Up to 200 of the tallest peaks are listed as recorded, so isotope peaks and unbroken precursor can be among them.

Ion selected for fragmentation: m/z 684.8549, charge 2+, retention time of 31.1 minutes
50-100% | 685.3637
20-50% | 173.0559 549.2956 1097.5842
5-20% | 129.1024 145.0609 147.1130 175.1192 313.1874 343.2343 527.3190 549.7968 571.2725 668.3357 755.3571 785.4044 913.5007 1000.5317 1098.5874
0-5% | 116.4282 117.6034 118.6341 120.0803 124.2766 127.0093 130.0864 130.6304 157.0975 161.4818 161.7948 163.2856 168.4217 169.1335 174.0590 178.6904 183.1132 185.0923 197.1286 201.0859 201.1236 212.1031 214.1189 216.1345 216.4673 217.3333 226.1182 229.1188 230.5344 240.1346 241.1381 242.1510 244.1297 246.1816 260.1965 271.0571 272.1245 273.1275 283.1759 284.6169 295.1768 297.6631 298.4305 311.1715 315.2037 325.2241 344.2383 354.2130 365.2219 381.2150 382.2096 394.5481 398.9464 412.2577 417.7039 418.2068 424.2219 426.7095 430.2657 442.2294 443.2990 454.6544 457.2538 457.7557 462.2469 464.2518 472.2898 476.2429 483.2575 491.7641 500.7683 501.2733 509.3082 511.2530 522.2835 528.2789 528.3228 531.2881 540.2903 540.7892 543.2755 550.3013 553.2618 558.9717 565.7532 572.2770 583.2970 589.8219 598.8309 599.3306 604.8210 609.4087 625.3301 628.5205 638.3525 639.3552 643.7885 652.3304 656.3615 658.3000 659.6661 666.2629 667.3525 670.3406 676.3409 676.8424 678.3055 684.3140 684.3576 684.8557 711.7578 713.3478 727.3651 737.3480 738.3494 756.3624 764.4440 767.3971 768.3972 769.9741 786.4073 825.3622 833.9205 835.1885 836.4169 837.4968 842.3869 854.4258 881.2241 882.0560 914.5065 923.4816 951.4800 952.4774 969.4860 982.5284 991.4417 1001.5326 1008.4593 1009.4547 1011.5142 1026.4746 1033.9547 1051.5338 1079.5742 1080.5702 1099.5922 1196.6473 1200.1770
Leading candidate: [Carbamyl]-EVPSKEEPSPVK
ID confidence: firm, 99%
Calculated monoisotopic mass: 1367.6933 Da | Share of listed intensity explained: 61% | Backbone bonds with an ion: 11 of 11 | Stretches of unproven order: none
Peak labels: 129.10 (y1-H2O), 130.09 (y1-NH3), 145.06 (a1), 147.11 (y1), 157.10 (PS-CO internal), 169.13 (VP-CO internal), 173.06 (b1), 174.06 (b1 M+1), 185.09 (PS internal), 197.13 (VP internal), 216.13 (SK internal), 244.13 (a2), 246.18 (y2), 272.12 (b2), 273.13 (b2 M+1), 295.18 (PSK-H2O internal), 313.19 (PSK internal), 325.22 (y3-H2O), 343.23 (y3), 344.24 (y3 M+1), 381.22 (PSPV internal), 412.26 (y4-H2O), 430.27 (y4), 442.23 (PSKE internal), 457.25 (y8²⁺), 457.76 (y8²⁺ M+1), 491.76 (y9-H2O²⁺), 500.77 (y9²⁺), 501.27 (y9²⁺ M+1), 509.31 (y5-H2O), 527.32 (y5), 528.32 (y5 M+1), 540.29 (y10-H2O²⁺), 540.79 (y10-H2O²⁺ M+1), 549.30 (y10²⁺), 549.80 (y10²⁺ M+1), 550.30 (y10²⁺ M+2), 553.26 (b10-H2O²⁺), 571.27 (PSKEE internal), 572.28 (PSKEE internal M+1), 589.82 (y11-H2O²⁺), 598.83 (y11²⁺), 599.33 (y11²⁺ M+1), 638.35 (y6-H2O), 639.36 (y6-H2O M+1), 656.36 (y6), 676.34 (precursor-NH3²⁺), 676.84 (precursor-NH3²⁺ M+1), 684.86 (precursor²⁺), 713.35 (b6), 767.40 (y7-H2O), 768.40 (y7-H2O M+1), 785.40 (y7), 786.41 (y7 M+1), 825.36 (b7-NH3), 842.39 (b7), 913.50 (y8), 914.51 (y8 M+1), 982.53 (y9-H2O), 1000.53 (y9), 1001.53 (y9 M+1), 1008.46 (b9-H2O), 1009.45 (b9-H2O M+1), 1026.47 (b9), 1079.57 (y10-H2O), 1080.57 (y10-H2O M+1), 1097.58 (y10), 1098.59 (y10 M+1), 1099.59 (y10 M+2), 1196.65 (y11)

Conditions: The sample material stems from Homo sapiens. Sample conditions: clinical group: histologically normal; time: adult; material: retina; extract: basic reversed-phase peptide fractionation; method: basic reversed-phase fractionation, LTQ Orbitrap Elite; fraction: 10. Protein digestion was performed with trypsin. Precursors were fragmented using HCD.